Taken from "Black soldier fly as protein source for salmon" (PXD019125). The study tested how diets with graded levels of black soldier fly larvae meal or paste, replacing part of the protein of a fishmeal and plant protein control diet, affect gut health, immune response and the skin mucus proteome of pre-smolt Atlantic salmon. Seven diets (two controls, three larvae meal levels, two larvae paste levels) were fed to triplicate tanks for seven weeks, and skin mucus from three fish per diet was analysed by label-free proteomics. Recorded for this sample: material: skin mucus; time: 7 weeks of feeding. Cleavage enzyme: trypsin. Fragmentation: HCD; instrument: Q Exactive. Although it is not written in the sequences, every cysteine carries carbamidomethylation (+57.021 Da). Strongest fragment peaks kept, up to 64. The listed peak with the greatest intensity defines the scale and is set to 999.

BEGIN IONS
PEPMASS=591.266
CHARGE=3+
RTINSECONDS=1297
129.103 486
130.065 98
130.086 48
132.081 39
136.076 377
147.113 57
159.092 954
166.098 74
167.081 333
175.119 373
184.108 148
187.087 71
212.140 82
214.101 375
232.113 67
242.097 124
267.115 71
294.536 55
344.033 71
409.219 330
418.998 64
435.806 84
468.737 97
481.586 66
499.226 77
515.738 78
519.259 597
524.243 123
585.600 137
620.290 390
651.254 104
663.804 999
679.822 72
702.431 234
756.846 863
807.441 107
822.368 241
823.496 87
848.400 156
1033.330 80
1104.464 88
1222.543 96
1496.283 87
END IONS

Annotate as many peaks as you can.
136.076 = imm. Y; 159.092 = imm. W; 175.119 = y1; 232.113 = a2; 242.097 = b2-H2O; 409.219 = y3; 468.737 = y8^2+; 519.259 = y9^2+; 524.243 = y4; 620.290 = y11^2+; 663.804 = y12^2+; 756.846 = y13^2+; 822.368 = y14^2+; 848.400 = y7-NH3; 1222.543 = y11-NH3

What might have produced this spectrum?
QMWSSDTAGQRDAYR [near certain, 99%]

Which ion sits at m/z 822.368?
The annotation at m/z 822.368 is y14^2+, which stands for the last 14 residues (MWSSDTAGQRDAYR), charge 2+.